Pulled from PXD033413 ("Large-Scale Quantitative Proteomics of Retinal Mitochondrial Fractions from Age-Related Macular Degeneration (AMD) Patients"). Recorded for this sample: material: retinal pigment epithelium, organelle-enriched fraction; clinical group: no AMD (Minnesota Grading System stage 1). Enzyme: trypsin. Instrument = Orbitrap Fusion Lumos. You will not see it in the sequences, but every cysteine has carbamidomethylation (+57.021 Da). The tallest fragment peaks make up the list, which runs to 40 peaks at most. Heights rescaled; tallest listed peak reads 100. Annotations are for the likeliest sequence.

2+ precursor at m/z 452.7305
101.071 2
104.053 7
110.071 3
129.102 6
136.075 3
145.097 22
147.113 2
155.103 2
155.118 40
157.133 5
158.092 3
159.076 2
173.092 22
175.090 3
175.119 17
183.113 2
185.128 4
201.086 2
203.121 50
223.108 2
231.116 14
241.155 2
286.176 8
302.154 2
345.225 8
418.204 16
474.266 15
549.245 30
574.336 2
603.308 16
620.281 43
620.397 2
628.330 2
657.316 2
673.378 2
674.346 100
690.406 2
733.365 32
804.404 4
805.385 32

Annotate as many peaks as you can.
y1 +R at 175.119, y3 +GL at 345.225, y4 +E at 474.266, y5 +E at 603.308, y6 +A at 674.346, y7 +M at 805.385, b2 +VM at 231.116, b3 +A at 302.154, y1-NH3 at 158.092, y6-NH3 at 657.316, a2 at 203.121, int AE at 201.086, M immonium at 104.053

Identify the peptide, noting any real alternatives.
VMAEEGLR
Confidence in the match: near certain
Looks chimeric with: TALAMGADR (2+, m/z 453.23): b2 at 173.092, b3 at 286.176, y4 at 418.204, y5 at 549.245, y6 at 620.281, y7 at 733.365, y8 at 804.404